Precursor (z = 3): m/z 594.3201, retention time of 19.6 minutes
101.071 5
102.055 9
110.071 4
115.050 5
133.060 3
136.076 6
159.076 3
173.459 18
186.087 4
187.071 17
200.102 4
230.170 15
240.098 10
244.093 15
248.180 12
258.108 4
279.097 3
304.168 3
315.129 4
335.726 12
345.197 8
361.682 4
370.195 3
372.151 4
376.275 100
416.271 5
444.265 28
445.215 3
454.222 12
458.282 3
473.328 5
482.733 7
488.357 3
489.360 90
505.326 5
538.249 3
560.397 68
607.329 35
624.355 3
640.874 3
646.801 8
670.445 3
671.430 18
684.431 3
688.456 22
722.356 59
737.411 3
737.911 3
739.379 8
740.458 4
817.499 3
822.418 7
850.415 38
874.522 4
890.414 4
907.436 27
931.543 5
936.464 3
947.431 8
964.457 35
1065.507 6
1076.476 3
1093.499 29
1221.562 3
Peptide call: (+229.16)-DVYDQGGEQAIK(+229.16) (confidence 0.99)
Modifications: a TMT 6/10/11-plex tag on the N-terminus and a TMT 6/10/11-plex tag on K12
Monoisotopic mass: 1779.9409 Da
Precursor mass error: -1.3 ppm
Explained intensity: 84%
Backbone bonds with an ion: 11 of 11
Organism: Homo sapiens
Stretches of unproven order: none
Matched peaks: imm Q at 101.071, imm E at 102.055, internal-GG at 115.050, imm Y at 136.076, internal-GE-CO at 159.076, internal-QG at 186.087, internal-GE at 187.071, internal-QA at 200.102, intact tag at 230.170, internal-EQ-H2O at 240.098, internal-DQ at 244.093, internal-EQ at 258.108, internal-YD at 279.097, internal-GEQ at 315.129, b1 at 345.197, internal-QGGE at 372.151, y1 at 376.275, a2 at 416.271, b2 at 444.265, y2 at 489.360, y3 at 560.397, b3 at 607.329, y4-H2O at 670.445, y4-NH3 at 671.430, y4 at 688.456, b4 at 722.356, y5 at 817.499, a5 at 822.418, b5 at 850.415, y6 at 874.522, b6-NH3 at 890.414, b6 at 907.436, y7 at 931.543, a7 at 936.464, b7-NH3 at 947.431, b7 at 964.457, a8 at 1065.507, b8-NH3 at 1076.476, b8 at 1093.499, b9 at 1221.562

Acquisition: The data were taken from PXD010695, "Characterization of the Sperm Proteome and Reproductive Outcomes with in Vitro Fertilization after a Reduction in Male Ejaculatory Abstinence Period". The sample was taken from Homo sapiens. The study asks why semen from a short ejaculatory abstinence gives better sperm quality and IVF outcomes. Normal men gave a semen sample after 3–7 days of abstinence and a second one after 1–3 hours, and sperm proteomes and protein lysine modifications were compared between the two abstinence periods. Protease used: trypsin. Setup: Orbitrap Fusion, HCD.